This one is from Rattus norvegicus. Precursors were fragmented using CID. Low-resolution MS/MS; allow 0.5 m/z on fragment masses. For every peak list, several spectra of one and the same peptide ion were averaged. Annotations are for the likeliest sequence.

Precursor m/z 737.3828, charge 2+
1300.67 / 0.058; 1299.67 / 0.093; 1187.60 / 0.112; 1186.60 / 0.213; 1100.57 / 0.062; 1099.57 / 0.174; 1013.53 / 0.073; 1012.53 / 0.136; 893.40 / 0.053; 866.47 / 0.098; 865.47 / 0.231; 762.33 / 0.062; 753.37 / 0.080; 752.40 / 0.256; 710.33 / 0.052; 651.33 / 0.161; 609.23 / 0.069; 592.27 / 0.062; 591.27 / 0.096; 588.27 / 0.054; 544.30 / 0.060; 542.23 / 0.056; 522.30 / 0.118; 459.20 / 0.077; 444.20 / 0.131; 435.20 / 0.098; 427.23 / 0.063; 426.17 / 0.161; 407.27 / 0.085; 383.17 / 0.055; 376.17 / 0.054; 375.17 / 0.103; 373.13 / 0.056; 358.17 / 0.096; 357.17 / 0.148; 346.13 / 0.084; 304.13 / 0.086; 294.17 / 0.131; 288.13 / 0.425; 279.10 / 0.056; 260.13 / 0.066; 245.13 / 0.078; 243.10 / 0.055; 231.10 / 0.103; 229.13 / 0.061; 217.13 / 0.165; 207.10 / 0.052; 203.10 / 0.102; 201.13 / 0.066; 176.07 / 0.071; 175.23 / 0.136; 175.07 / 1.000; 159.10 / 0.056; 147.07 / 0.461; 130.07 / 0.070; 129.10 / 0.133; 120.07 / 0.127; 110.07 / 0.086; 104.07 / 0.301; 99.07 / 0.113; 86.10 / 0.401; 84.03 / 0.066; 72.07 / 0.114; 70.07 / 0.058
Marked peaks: y1 = 175.07 | y9 = 1099.57 | y10 = 1186.60 | b2 = 231.10 | b3 = 288.13 | b4 = 375.17 | b5 = 522.30 | b6 = 651.33 | b12 = 1299.67 | b4-H2O = 357.17 | a2 = 203.10 | a3 = 260.13 | imm(P) = 70.07 | imm(V) = 72.07 | imm(L/I) = 86.10 | imm(F) = 120.07 | y9 isotope = 1100.57 | y10 isotope = 1187.60 | b12 isotope = 1300.67
Potential peptides:
1. TEGSFEVELPLPR (confidence 0.75)
2. MATATPVQQRAGSR (confidence 0.05)